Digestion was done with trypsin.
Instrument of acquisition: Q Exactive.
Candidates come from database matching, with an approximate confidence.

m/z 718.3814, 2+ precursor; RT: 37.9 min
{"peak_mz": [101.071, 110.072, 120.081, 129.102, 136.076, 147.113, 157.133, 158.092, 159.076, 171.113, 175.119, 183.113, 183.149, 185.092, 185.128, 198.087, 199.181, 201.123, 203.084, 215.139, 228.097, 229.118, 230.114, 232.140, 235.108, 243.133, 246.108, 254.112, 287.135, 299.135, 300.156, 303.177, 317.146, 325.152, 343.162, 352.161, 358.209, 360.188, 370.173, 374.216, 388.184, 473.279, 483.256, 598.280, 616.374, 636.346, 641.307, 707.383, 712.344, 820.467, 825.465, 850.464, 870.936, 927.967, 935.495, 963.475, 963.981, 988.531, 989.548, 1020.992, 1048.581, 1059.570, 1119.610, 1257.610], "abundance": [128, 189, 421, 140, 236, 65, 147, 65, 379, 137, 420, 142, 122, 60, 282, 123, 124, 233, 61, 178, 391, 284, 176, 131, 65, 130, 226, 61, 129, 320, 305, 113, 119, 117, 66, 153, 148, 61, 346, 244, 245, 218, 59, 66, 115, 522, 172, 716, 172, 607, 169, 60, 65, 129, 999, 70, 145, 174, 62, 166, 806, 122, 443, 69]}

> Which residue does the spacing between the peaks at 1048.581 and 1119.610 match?
The residue matching the gap of 71.029 is alanine (A), residue mass 71.037.

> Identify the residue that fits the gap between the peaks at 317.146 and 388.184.
Delta = 71.038; match: alanine (A) (residue mass 71.037).

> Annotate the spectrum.
m/z 136.08: imm Y
m/z 157.13: AL-CO internal
m/z 158.09: y1-NH3
m/z 159.08: b2
m/z 171.11: VA internal
m/z 175.12: y1
m/z 185.13: AL internal
m/z 201.12: LD-CO internal
m/z 228.10: b3-H2O
m/z 229.12: LD internal
m/z 230.11: SAA internal
m/z 232.14: y2
m/z 235.11: AY internal
m/z 246.11: b3
m/z 287.14: GSAA internal
m/z 299.14: b4-H2O
m/z 300.16: ALD internal
m/z 303.18: y3
m/z 317.15: b4
m/z 360.19: a5
m/z 370.17: b5-H2O
m/z 374.22: y4
m/z 388.18: b5
m/z 473.28: y5
m/z 483.26: b6-H2O
m/z 598.28: b7-H2O
m/z 636.35: y6
m/z 707.38: y7
m/z 820.47: y8
m/z 935.50: y9
m/z 963.48: b10
m/z 1048.58: y10
m/z 1119.61: y11

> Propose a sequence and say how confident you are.
1. TGSAALDLAYVAAGR [99%]

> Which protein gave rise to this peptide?
Nus factor SuhB (suhB, P58537, Salmonella typhimurium), residues 185 to 199; the same sequence is also encoded elsewhere (other genes: 7).

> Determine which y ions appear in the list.
y1, y2, y3, y4, y5, y6, y7, y8, y9, y10 and y11.

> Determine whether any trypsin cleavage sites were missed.
The peptide contains none.

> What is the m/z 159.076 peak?
mz=159.076; ion=b2; description=the first 2 residues (TG), charge 1+